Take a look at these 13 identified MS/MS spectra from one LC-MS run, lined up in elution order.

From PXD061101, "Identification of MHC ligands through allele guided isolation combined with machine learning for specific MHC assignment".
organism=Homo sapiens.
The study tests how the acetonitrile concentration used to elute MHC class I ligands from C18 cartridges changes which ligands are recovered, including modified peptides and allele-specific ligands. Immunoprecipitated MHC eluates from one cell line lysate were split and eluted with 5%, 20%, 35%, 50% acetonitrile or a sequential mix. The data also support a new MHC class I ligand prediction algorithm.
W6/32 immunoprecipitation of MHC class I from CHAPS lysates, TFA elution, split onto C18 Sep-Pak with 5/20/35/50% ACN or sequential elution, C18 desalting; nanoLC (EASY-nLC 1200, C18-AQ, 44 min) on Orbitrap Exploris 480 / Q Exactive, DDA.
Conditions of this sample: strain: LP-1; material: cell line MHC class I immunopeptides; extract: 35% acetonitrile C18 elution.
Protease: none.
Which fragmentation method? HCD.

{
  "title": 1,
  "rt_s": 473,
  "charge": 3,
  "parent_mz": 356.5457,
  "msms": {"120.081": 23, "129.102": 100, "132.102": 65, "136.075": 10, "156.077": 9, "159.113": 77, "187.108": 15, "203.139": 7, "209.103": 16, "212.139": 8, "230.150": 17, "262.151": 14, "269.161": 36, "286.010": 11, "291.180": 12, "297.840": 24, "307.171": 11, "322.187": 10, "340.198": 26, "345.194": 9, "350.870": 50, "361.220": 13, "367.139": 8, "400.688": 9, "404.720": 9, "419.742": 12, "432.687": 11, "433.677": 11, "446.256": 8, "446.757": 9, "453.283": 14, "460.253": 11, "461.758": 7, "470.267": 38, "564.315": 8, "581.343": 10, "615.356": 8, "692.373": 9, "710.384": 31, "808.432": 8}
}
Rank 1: KTKEQIAHL
Estimated confidence: 99%
Chemical formula: C47H82N14O14 | Mass error: +1.7 ppm | Order not shown by the fragments: none
Ions assigned: 132.102 [y(1)], 350.870 [p-NH3+++], 470.267 [y(8)++], 269.161 [y(2)], 710.384 [y(6)], 340.198 [y(3)], 230.150 [b(2)], 209.103 [internal AH], 453.283 [y(4)], 419.742 [y(7)++], 460.253 [b(8)-NH3++], 581.343 [y(5)], 322.187 [y(3)-H2O], 692.373 [y(6)-H2O], 564.315 [y(5)-NH3], 212.139 [b(2)-H2O], 461.758 [y(8)-NH3++]

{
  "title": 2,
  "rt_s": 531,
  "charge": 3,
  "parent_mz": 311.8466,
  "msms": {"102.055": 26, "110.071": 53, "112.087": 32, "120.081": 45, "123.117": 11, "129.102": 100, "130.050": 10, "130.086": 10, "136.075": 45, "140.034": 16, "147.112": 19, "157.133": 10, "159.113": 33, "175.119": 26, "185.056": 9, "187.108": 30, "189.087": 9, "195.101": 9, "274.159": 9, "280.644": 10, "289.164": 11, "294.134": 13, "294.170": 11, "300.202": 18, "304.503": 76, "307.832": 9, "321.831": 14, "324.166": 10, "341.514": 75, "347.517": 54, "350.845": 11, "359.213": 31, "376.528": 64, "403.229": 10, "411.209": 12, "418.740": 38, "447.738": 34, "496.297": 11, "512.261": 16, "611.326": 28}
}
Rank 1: PPKAHEVR
Estimated confidence: 90%
Chemical formula: C41H68N14O11 | Mass error: -1.3 ppm | Order not shown by the fragments: P2-K3, A4-H5, E6-V7
Ions assigned: 110.071 [imm(H)], 418.740 [y(7)++], 112.087 [imm(R-NH3)], 611.326 [y(5)], 102.055 [imm(E)], 175.119 [y(1)], 403.229 [y(3)]

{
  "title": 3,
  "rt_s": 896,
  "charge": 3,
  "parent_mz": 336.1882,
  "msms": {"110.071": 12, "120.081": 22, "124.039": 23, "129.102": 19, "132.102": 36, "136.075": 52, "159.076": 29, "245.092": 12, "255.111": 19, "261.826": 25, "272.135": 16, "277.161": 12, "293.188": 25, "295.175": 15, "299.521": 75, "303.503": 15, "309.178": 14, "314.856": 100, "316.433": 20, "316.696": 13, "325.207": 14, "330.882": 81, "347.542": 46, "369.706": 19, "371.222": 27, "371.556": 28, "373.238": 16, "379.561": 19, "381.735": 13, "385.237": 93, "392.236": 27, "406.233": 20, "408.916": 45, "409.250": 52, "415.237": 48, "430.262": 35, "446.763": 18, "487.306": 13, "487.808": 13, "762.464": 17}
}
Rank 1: M[+15.9949]PFKRQAL
Estimated confidence: 90%
Chemical formula: C45H75N13O11S | Mass error: -0.2 ppm | Order not shown by the fragments: F3-A7
Ions assigned: 314.856 [p-CH4SO+++], 132.102 [y(1)], 430.262 [y(7)++], 120.081 [imm(F)], 762.464 [y(6)], 381.735 [y(6)++], 245.092 [b(2)]

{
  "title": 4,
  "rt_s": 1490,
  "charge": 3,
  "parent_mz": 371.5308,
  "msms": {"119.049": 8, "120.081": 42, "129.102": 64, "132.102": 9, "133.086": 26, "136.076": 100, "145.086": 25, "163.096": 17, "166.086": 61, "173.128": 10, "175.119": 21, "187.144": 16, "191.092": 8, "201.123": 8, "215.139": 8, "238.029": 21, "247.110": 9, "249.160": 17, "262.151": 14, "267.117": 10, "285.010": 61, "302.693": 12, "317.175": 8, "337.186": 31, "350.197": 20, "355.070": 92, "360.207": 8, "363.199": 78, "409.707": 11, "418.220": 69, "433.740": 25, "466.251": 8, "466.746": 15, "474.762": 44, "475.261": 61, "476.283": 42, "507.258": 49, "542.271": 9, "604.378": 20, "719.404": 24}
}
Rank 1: VM[+15.9949]FDKITSR
Estimated confidence: 99%
Chemical formula: C48H81N13O15S | Mass error: +0.9 ppm | Order not shown by the fragments: none
Ions assigned: 363.199 [y(3)], 475.261 [y(8)-CH4SO++], 507.258 [y(8)++], 476.283 [y(4)], 120.081 [imm(F)], 433.740 [y(7)++], 719.404 [y(6)], 175.119 [y(1)], 350.197 [p-CH4SO+++], 604.378 [y(5)], 262.151 [y(2)], 302.693 [y(5)++], 247.110 [b(2)], 360.207 [y(6)++]

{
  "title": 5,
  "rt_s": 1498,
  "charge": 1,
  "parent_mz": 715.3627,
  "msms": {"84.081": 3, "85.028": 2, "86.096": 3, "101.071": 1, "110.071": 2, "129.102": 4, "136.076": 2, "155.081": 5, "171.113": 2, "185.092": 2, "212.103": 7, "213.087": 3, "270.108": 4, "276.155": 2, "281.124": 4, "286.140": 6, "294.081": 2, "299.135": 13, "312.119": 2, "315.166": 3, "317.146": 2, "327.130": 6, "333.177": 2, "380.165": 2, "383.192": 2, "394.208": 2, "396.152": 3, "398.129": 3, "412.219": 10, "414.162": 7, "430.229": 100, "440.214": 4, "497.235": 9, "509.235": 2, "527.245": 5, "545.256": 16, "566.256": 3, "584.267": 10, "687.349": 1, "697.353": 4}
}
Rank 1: VADPGGSL
Estimated confidence: 99%
Chemical formula: C30H50N8O12 | Mass error: +0.8 ppm | Order not shown by the fragments: V1-A2
Ions assigned: 430.229 [y(5)], 545.256 [y(6)], 299.135 [internal PGGS], 584.267 [b(7)], 412.219 [y(5)-H2O], 497.235 [b(6)], 212.103 [internal PGG], 286.140 [b(3)], 327.130 [internal DPGG], 527.245 [y(6)-H2O], 155.081 [internal PG], 440.214 [b(5)], 270.108 [internal DPG], 697.353 [p-H2O], 213.087 [internal DP], 566.256 [b(7)-H2O], 86.096 [imm(L/I)], 315.166 [y(4)-H2O], 171.113 [b(2)], 276.155 [y(3)], 333.177 [y(4)], 185.092 [internal DP-CO], 383.192 [b(4)]

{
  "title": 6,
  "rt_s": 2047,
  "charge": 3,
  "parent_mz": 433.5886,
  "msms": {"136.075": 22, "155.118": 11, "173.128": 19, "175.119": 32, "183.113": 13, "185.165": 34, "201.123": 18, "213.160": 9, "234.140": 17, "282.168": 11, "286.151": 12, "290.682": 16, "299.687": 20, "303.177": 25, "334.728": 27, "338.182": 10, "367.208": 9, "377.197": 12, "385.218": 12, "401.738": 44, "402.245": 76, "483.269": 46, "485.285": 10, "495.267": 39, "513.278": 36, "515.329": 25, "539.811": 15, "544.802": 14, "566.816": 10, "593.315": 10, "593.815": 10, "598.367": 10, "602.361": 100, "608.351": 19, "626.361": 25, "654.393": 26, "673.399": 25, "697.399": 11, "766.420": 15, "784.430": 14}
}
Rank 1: EVRQIASIVQR
Estimated confidence: 99%
Chemical formula: C55H99N19O17 | Mass error: -2.0 ppm | Order not shown by the fragments: E1-R3
Ions assigned: 602.361 [y(5)], 402.245 [y(3)], 495.267 [b(4)-H2O], 513.278 [b(4)], 185.165 [internal IV-CO], 175.119 [y(1)], 673.399 [y(6)], 303.177 [y(2)], 626.361 [b(5)], 515.329 [y(4)], 608.351 [b(5)-H2O], 201.123 [a(2)], 766.420 [b(7)-H2O], 784.430 [b(7)], 286.151 [y(2)-NH3], 385.218 [b(3)], 697.399 [b(6)], 485.285 [a(4)], 598.367 [a(5)], 367.208 [b(3)-H2O], 213.160 [internal IV]

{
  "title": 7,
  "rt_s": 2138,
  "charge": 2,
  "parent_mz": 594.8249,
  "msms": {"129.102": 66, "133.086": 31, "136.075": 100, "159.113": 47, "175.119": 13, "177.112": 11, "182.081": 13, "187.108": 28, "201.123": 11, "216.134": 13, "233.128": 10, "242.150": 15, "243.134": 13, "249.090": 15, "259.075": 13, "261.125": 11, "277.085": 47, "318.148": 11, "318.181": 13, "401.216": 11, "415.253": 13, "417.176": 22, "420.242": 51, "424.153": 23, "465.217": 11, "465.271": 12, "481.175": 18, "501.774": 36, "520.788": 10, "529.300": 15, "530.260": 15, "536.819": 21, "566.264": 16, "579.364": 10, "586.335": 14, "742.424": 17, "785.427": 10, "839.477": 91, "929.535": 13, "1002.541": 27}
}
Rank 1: SVYPYKLYR
Estimated confidence: 99%
Chemical formula: C58H85N13O14 | Mass error: +1.1 ppm | Order not shown by the fragments: S1-V2, K6-Y8
Ions assigned: 136.075 [imm(Y)], 839.477 [y(6)], 420.242 [y(6)++], 159.113 [a(2)], 501.774 [y(7)++], 187.108 [b(2)], 1002.541 [y(7)], 742.424 [y(5)], 175.119 [y(1)], 261.125 [internal YP], 579.364 [y(4)], 233.128 [internal YP-CO]

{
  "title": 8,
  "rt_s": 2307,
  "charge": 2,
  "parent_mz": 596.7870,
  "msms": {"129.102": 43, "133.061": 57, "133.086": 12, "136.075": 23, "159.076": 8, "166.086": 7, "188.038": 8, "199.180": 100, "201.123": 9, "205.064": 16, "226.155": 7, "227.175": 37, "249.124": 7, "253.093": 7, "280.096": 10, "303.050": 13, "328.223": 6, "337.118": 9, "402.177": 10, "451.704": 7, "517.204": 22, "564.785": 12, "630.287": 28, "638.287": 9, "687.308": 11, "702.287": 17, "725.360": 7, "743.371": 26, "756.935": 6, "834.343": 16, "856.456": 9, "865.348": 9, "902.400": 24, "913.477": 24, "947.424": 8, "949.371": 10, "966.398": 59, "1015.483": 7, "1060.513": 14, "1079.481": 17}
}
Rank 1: ILTYHDIGM[+15.9949]N
Estimated confidence: 99%
Chemical formula: C52H81N13O17S | Mass error: +0.0 ppm | Order not shown by the fragments: H5-D6
Ions assigned: 199.180 [a(2)], 966.398 [y(8)], 133.061 [y(1)], 227.175 [b(2)], 743.371 [b(6)], 902.400 [y(8)-CH4SO], 913.477 [b(8)], 136.075 [imm(Y)], 517.204 [internal TYHD], 1079.481 [y(9)], 702.287 [y(6)], 205.064 [internal GM[+15.9949]], 1060.513 [b(9)], 564.785 [p-CH4SO++], 402.177 [internal TYH], 949.371 [y(8)-NH3], 280.096 [y(2)], 638.287 [y(6)-CH4SO], 337.118 [y(3)], 865.348 [y(7)], 856.456 [b(7)], 725.360 [b(6)-H2O], 1015.483 [y(9)-CH4SO], 253.093 [internal HD], 328.223 [b(3)]

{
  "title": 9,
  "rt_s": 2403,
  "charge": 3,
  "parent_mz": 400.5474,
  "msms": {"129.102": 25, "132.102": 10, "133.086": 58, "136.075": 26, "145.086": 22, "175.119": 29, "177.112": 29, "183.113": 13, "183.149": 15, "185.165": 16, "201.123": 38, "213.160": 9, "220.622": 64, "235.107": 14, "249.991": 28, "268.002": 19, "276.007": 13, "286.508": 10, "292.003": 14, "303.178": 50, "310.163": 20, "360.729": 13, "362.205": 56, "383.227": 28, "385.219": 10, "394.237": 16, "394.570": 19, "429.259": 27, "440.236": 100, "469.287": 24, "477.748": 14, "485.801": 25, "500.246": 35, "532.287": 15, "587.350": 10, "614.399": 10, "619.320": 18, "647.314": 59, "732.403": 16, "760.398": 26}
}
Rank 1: DIRDFIHQR
Estimated confidence: 99%
Chemical formula: C52H82N18O15 | Mass error: -0.3 ppm | Order not shown by the fragments: I2-R3
Ions assigned: 440.236 [y(3)], 220.622 [y(3)++], 647.314 [b(5)], 362.205 [y(8)+++], 303.178 [y(2)], 201.123 [a(2)], 500.246 [b(4)], 175.119 [y(1)], 760.398 [b(6)], 619.320 [a(5)], 732.403 [a(6)], 532.287 [internal IRDF], 477.748 [y(7)-NH3++], 385.219 [b(3)]

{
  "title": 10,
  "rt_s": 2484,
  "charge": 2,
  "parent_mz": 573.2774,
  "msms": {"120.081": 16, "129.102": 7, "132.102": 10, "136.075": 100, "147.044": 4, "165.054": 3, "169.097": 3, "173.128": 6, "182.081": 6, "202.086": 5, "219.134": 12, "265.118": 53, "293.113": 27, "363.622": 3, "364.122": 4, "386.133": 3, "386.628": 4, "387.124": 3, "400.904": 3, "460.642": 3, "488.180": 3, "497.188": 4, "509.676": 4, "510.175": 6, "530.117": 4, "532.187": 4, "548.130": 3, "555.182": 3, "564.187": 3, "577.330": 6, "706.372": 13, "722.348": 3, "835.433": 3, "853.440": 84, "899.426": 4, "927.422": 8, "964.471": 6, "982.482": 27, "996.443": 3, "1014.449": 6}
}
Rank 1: YEFERTTSI
Estimated confidence: 99%
Chemical formula: C51H76N12O18 | Mass error: +0.2 ppm | Order not shown by the fragments: R5-T7
Ions assigned: 136.075 [imm(Y)], 853.440 [y(7)], 265.118 [a(2)], 293.113 [b(2)], 982.482 [y(8)], 120.081 [imm(F)], 706.372 [y(6)], 219.134 [y(2)], 132.102 [y(1)], 927.422 [b(7)], 1014.449 [b(8)], 964.471 [y(8)-H2O], 577.330 [y(5)], 899.426 [a(7)], 835.433 [y(7)-H2O], 996.443 [b(8)-H2O]

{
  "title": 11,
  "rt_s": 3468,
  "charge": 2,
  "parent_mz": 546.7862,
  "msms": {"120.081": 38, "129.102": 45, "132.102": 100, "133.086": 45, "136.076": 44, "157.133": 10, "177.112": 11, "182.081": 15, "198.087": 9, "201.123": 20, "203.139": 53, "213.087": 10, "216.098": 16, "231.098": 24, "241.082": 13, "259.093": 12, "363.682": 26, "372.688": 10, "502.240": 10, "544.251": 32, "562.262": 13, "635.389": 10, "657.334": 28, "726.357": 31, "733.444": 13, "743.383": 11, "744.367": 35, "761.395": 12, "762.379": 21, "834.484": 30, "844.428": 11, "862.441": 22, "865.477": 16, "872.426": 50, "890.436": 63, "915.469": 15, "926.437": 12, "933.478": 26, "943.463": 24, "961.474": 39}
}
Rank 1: EEFRLSQAL
Estimated confidence: 99%
Chemical formula: C48H77N13O16 | Mass error: -3.0 ppm | Order not shown by the fragments: F3-R4, L5-S6
Ions assigned: 132.102 [y(1)], 890.436 [b(7)], 203.139 [y(2)], 872.426 [b(7)-H2O], 961.474 [b(8)], 120.081 [imm(F)], 744.367 [b(6)-H2O], 544.251 [b(4)-H2O], 834.484 [y(7)], 657.334 [b(5)-H2O], 933.478 [a(8)], 943.463 [b(8)-H2O], 231.098 [a(2)], 862.441 [a(7)], 762.379 [b(6)], 201.123 [internal LS], 216.098 [internal SQ], 241.082 [b(2)-H2O], 562.262 [b(4)], 259.093 [b(2)], 372.688 [b(6)-H2O++], 198.087 [internal SQ-H2O]

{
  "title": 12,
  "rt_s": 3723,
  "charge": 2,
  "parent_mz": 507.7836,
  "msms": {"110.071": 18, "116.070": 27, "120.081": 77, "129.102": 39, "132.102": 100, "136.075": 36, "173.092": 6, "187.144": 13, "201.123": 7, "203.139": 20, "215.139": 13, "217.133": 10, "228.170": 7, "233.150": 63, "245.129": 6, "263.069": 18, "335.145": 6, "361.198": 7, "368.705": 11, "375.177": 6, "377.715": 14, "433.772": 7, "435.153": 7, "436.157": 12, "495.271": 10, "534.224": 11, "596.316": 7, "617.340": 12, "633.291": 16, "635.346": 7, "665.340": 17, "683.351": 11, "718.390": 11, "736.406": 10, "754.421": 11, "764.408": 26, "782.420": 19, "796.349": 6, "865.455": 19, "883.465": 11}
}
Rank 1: FPLHTSVTL
Estimated confidence: 99%
Chemical formula: C48H75N11O13 | Mass error: -1.9 ppm | Order not shown by the fragments: F1-P2, L3-H4
Ions assigned: 132.102 [y(1)], 120.081 [imm(F)], 233.150 [y(2)], 764.408 [b(7)-H2O], 865.455 [b(8)-H2O], 782.420 [b(7)], 110.071 [imm(H)], 665.340 [b(6)-H2O], 215.139 [y(2)-H2O], 754.421 [a(7)], 683.351 [b(6)], 883.465 [b(8)], 495.271 [b(4)], 217.133 [a(2)], 635.346 [internal PLHTSV], 596.316 [b(5)], 201.123 [internal VT], 245.129 [b(2)]

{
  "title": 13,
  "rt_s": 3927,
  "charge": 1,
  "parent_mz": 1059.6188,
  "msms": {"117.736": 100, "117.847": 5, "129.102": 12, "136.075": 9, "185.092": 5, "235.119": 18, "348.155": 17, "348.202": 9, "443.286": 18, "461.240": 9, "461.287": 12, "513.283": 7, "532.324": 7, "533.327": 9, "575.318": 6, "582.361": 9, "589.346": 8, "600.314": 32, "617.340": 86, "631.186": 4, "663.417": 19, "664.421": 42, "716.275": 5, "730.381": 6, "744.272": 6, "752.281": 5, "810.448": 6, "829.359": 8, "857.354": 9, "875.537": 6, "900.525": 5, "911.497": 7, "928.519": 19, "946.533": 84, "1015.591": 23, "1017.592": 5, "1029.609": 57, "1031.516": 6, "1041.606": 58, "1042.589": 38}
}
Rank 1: SPYLRPLTL
Estimated confidence: 99%
Chemical formula: C50H82N12O13 | Mass error: -0.9 ppm | Order not shown by the fragments: S1-P2, P6-T8
Ions assigned: 617.340 [b(5)], 1041.606 [p-H2O], 1042.589 [p-NH3], 600.314 [b(5)-NH3], 928.519 [b(8)], 443.286 [y(4)], 348.155 [b(3)], 461.240 [b(4)], 582.361 [y(5)-NH3], 136.075 [imm(Y)], 589.346 [a(5)], 911.497 [b(8)-NH3], 810.448 [b(7)-NH3], 875.537 [y(7)], 900.525 [a(8)], 185.092 [b(2)]